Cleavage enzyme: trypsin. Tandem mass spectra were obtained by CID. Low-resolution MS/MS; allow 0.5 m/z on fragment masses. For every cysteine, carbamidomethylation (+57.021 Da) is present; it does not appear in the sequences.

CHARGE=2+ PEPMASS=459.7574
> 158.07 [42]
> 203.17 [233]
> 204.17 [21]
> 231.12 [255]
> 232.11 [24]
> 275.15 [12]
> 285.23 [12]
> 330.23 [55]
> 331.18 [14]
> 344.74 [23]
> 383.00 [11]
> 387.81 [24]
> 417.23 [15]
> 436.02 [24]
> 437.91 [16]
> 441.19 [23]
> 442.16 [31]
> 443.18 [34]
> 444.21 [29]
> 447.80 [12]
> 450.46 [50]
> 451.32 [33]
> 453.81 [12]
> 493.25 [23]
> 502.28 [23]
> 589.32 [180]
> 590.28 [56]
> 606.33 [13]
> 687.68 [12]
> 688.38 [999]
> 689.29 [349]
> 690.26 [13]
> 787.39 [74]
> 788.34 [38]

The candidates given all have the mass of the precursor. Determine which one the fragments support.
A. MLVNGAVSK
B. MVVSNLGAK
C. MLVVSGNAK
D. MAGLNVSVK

B fits best.

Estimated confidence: 99%
Assignments:
ion	m/z
y7	688.38
y7 iso1	689.29
b2	231.12
a2	203.17
y6	589.32
y8	787.39
y6 iso1	590.28
b3	330.23
y8 iso1	788.34
y5	502.28
y7(2+)	344.74
b4	417.23
y3	275.15